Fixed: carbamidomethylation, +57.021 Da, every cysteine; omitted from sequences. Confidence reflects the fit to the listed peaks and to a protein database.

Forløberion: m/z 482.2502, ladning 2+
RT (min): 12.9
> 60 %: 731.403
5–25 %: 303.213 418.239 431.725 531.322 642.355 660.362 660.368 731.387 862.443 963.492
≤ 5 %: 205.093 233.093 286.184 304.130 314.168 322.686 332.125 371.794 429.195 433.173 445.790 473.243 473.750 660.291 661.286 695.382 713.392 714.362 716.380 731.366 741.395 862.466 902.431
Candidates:
1. TMAELDKR, 0.99
Modifications: none
Elemental formula: C39H70N12O14S
Calculated monoisotopic mass: 962.4855 Da
Precursor mass error: +0.3 ppm
Cleavages seen: 6 of 7
Measured neutral mass: 962.486 Da
Explained peaks:
233.093 → b2
286.184 → y2-NH3
303.213 → y2
304.130 → b3
314.168 → int(AEL)
332.125 → int(MAE)
418.239 → y3
429.195 → int(AELD)
431.725 → y7 2+
433.173 → b4
473.243 → precursor-H2O 2+
531.322 → y4
642.355 → y5-H2O
660.368 → y5
661.286 → b6
713.392 → y6-H2O
731.403 → y6
862.443 → y7
963.492 → precursor

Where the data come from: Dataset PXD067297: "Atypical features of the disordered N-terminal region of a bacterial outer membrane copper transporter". The sample comes from Caulobacter vibrioides NA1000. Conditions of this sample: strain: NA1000; medium: PYE. The digestion used trypsin. The data come from timsTOF Pro.